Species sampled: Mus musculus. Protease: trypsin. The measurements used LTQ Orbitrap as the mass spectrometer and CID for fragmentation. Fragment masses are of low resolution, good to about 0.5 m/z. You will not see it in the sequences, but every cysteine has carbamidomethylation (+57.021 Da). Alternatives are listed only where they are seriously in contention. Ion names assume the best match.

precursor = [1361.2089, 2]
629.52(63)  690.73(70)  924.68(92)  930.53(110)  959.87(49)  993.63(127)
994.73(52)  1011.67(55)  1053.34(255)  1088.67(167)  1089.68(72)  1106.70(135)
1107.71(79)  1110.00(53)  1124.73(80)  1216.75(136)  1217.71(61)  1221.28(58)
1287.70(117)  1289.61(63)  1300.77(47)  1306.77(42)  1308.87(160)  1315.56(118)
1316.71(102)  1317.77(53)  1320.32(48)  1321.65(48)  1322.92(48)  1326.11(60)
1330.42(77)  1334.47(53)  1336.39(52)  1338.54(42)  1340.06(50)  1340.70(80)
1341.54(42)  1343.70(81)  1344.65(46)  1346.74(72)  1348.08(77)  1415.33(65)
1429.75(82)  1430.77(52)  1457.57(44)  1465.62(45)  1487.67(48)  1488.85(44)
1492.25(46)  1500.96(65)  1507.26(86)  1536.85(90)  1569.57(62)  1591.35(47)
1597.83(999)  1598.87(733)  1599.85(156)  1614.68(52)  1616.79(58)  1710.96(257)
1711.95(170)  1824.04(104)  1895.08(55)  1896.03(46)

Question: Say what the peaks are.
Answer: y7 629.52 | y10 +GED 930.53 | y12 +SA 1088.67 | y14 +GA 1216.75 | y15 +A 1287.70 | y17 +AA 1429.75 | y19 +PA 1597.83 | y20 +L 1710.96 | y21 +L 1824.04 | y22 +A 1895.08 | y24²⁺ +PL 1053.34 | b10 1011.67 | b11 +L 1124.73 | y16-H2O 1340.70 | y29-H2O²⁺ 1308.87 | b10-H2O 993.63 | b11-H2O 1106.70 | b10-H2O 13C 994.73 | y12 13C 1089.68 | y16-H2O 13C 1341.54 | y17 13C 1430.77 | y19 13C 1598.87 | y20 13C 1711.95 | y22 13C 1896.03

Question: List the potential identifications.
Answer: SSLESIPLALLPAAAAGASAGEDTAGAGPR
Confidence: 99%

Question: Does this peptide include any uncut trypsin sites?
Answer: No missed sites.

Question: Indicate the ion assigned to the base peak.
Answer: m/z 1597.83 corresponds to y19, i.e. the last 19 residues (PAAAAGASAGEDTAGAGPR), charge 1+.

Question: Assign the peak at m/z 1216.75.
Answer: mz=1216.75; ion=y14; description=the last 14 residues (GASAGEDTAGAGPR), charge 1+

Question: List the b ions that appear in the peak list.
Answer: b10 and b11.